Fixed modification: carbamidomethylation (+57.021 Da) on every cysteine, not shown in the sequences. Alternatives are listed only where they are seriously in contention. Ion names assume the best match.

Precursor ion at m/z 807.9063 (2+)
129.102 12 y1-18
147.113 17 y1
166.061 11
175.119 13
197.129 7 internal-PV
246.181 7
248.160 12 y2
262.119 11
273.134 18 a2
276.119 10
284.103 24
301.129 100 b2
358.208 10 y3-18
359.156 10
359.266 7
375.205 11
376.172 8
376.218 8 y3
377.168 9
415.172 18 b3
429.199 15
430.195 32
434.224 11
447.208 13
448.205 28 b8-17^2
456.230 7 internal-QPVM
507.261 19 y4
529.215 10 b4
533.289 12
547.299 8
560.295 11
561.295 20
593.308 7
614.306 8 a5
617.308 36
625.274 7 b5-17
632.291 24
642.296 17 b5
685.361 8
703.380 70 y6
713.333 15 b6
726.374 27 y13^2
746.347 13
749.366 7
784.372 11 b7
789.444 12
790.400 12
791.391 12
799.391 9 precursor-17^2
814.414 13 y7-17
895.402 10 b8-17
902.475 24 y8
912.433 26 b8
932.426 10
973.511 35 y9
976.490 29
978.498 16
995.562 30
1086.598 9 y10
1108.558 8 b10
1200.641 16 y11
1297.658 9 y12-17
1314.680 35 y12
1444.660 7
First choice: YHNNLAAQPVMQTK
Estimated confidence: 0.99
Mods: none
Precursor error: -0.2 ppm
Source protein: Kelch-like protein 36 (KLHL36, Q8N4N3)
Residues whose order the peaks leave open: P9-V10

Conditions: Material from Homo sapiens was analysed. The sample: material: peripheral blood mononuclear cell nuclear extract; treatment: none (nuclear proteome); extract: nuclear extract, FASP digest; method: label-free, SAX fractionation; fraction: SAX pH 11. The protease used was trypsin. Fragmentation type: HCD.